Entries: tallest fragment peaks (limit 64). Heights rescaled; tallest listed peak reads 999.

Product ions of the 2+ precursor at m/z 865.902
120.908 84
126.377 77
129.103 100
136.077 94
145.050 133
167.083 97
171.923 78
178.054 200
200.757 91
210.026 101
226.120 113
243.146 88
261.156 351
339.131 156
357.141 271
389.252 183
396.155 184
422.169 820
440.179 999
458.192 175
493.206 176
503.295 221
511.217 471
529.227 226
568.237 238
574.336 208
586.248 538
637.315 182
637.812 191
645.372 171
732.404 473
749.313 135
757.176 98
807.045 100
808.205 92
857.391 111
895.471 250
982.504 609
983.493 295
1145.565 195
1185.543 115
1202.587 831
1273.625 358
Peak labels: y2 +NK at 261.156 | y3 +K at 389.252 | y4 +N at 503.295 | y5 +A at 574.336 | y6 +A at 645.372 | y7 +S at 732.404 | y8 +Y at 895.471 | y9 +S at 982.504 | y10 +Y at 1145.565 | y11 +G at 1202.587 | y12 +A at 1273.625 | y12++ at 637.315 | b4 at 357.141 | b5 +T at 458.192 | b6 +A at 529.227 | b7 +G at 586.248 | b8 +Y at 749.313 | y1-H2O at 129.103 | y2-H2O at 243.146 | b4-H2O at 339.131 | b5-H2O at 440.179 | b6-H2O at 511.217 | b7-H2O at 568.237 | p-NH3++ at 857.391 | immonium Y at 136.077 | y12++ M+1 at 637.812
Putative IDs:
  (pyro)-QSGTTAGYSYSAANKNK [firm, 99%]
Formula: C73H111N21O28; Cleavages seen: 12 of 16; Protein: Cytochrome c-1 (CYTC-1, O23138); Position in protein: 48-64

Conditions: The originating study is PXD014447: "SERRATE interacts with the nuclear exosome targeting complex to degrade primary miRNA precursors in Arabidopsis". Derived from Arabidopsis thaliana. Co-immunoprecipitation with tagged NEXT complex subunits (ZCCHC8A, ZCCHC8B, RBM7) and SERRATE from Arabidopsis flowers was used to identify interaction partners, compared with control IPs in wild-type Col-0. The study tests whether SERRATE recruits the nuclear exosome targeting complex to degrade primary miRNA precursors. Proteins were proteolysed with trypsin. The experiment used Q Exactive as its mass spectrometer.